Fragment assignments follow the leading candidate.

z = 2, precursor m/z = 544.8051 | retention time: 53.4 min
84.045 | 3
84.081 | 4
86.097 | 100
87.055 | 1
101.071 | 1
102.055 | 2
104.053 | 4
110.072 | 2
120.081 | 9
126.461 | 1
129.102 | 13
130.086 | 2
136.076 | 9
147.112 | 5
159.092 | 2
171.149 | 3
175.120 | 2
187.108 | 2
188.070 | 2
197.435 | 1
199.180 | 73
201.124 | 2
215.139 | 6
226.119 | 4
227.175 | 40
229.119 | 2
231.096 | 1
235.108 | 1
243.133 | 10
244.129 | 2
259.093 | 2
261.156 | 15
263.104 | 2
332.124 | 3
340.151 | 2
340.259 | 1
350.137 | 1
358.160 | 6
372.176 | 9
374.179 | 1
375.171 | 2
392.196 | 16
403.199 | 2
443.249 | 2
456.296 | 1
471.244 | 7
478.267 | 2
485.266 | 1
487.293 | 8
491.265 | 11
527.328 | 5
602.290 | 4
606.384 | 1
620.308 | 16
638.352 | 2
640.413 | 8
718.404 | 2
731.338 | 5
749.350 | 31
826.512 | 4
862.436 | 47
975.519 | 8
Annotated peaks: 147.112 = y1, 261.156 = y2, 392.196 = y3, 491.265 = y4, 620.308 = y5, 749.350 = y6, 862.436 = y7, 975.519 = y8, 227.175 = b2, 340.259 = b3, 129.102 = y1-H2O, 130.086 = y1-NH3, 244.129 = y2-NH3, 375.171 = y3-NH3, 731.338 = y6-H2O, 199.180 = a2, 201.124 = internal EV-CO, 215.139 = internal IE-CO, 229.119 = internal EV, 231.096 = internal EE-CO, 243.133 = internal IE, 259.093 = internal EE, 340.151 = internal EEV-H2O, 358.160 = internal EEV, 372.176 = internal IEE, 471.244 = internal IEEV, 84.045 = immonium E-H2O, 84.081 = immonium K-NH3, 86.097 = immonium L/I, 87.055 = immonium N, 102.055 = immonium E, 104.053 = immonium M
Likeliest peptide: LLIEEVMNK (confidence 99%)
Elemental formula: C48H85N11O15S
Calculated monoisotopic mass: 1087.5947 Da
Error: +0.8 ppm
Cleavages seen: 8 of 8
Protein: MTHFR SAM-binding regulatory domain-containing protein (SMACR_00862, A0A8S9A7I5)
Protein positions: 515-523
Protein's organism: Sordaria macrospora

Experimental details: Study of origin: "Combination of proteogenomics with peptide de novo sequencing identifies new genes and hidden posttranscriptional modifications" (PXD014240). Organism(s): Sordaria macrospora. The peptides result from digestion with trypsin.